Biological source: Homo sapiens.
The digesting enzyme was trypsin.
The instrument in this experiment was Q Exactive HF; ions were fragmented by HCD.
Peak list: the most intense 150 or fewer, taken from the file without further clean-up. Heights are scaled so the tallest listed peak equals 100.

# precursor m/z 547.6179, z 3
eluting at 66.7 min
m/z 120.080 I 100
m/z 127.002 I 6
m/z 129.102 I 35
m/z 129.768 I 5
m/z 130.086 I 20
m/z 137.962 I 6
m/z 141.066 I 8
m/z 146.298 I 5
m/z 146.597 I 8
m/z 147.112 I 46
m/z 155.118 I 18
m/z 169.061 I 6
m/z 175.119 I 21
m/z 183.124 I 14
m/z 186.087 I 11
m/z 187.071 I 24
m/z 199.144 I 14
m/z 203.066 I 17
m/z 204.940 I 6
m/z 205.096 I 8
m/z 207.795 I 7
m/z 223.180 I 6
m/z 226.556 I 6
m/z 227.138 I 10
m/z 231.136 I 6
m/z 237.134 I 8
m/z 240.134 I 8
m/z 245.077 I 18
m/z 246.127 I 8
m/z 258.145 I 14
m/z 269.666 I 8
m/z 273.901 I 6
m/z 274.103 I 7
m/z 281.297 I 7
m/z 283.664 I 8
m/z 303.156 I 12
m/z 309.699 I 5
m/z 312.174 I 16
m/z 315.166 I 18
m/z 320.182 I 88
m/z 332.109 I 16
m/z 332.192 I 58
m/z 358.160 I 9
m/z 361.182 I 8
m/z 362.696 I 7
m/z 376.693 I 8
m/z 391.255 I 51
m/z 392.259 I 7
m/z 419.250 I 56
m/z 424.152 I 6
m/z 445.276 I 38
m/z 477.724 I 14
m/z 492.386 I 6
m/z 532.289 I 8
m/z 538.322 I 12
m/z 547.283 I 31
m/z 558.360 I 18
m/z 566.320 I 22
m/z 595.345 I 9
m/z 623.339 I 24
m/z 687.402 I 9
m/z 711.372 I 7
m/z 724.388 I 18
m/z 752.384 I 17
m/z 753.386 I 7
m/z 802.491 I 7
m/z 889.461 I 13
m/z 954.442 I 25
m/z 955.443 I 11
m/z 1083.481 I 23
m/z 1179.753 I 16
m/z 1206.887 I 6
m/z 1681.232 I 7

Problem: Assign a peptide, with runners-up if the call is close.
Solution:
1. (+26)-RHVFGESDELIGQK, 90%

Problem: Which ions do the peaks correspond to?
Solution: 147.11 [y1], 332.19 [y3], 445.28 [y4], 558.36 [y5], 687.40 [y6], 889.46 [y8], 183.12 [b1], 320.18 [b2], 419.25 [b3], 566.32 [b4], 283.66 [b4++], 623.34 [b5], 312.17 [b5++], 752.38 [b6], 376.69 [b6++], 954.44 [b8], 477.72 [b8++], 1083.48 [b9], 129.10 [y1-H2O], 130.09 [y1-NH3], 258.15 [y2-NH3], 315.17 [y3-NH3], 303.16 [b2-NH3], 391.26 [a3], 538.32 [a4], 595.35 [a5], 724.39 [a6], 169.06 [internal GE-H2O], 186.09 [internal GQ], 187.07 [internal GE], 203.07 [internal SD], 205.10 [internal FG], 237.13 [internal HV], 245.08 [internal DE], 274.10 [internal GES], 332.11 [internal ESD], 358.16 [internal DEL], 120.08 [immonium F], 392.26 [a3 M+1], 753.39 [b6 M+1], 955.44 [b8 M+1]